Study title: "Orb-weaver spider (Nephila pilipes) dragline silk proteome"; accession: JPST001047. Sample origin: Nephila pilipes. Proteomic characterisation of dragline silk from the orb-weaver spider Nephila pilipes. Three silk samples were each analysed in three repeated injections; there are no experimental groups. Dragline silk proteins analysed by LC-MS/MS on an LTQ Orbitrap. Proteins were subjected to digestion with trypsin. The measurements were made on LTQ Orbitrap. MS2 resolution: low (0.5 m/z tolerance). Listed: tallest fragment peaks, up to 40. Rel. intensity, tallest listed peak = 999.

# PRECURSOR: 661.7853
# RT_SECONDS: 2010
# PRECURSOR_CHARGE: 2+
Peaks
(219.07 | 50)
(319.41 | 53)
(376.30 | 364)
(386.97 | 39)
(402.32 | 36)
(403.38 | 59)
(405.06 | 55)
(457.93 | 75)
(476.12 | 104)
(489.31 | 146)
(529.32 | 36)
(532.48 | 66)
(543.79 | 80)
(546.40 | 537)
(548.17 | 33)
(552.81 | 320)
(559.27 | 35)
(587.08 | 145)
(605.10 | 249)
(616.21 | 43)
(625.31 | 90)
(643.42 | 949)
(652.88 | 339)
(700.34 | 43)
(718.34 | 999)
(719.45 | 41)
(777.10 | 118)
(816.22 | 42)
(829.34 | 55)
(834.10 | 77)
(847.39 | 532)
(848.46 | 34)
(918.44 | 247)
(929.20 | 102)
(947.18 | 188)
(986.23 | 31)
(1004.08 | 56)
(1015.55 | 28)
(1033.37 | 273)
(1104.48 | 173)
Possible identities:
#1 SMADAEGDGLGGSR (99%)
Mods: none; Chemical formula: C50H83N17O23S; Theoretical neutral mass: 1321.5568 Da; Error: -0.6 ppm; Bonds covered: 8 of 13; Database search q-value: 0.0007; Species: Nephila pilipes; Residues whose order the peaks leave open: S1-M2, G7-D8, G11-R14
Ions assigned: 219.07 is b2, 376.30 is y4, 386.97 is b4-H2O, 405.06 is b4, 457.93 is b5-H2O, 476.12 is b5, 489.31 is y5, 529.32 is y6-NH3, 543.79 is y12-H2O^2, 546.40 is y6, 552.81 is y12^2, 587.08 is b6-H2O, 605.10 is b6, 652.88 is p-H2O^2, 700.34 is y8-H2O, 718.34 is y8, 719.45 is y8+i, 777.10 is b8, 816.22 is b9-H2O, 829.34 is y9-H2O, 834.10 is b9, 847.39 is y9, 848.46 is y9+i, 918.44 is y10, 929.20 is b10-H2O, 947.18 is b10, 986.23 is b11-H2O, 1015.55 is y11-H2O, 1033.37 is y11, 1104.48 is y12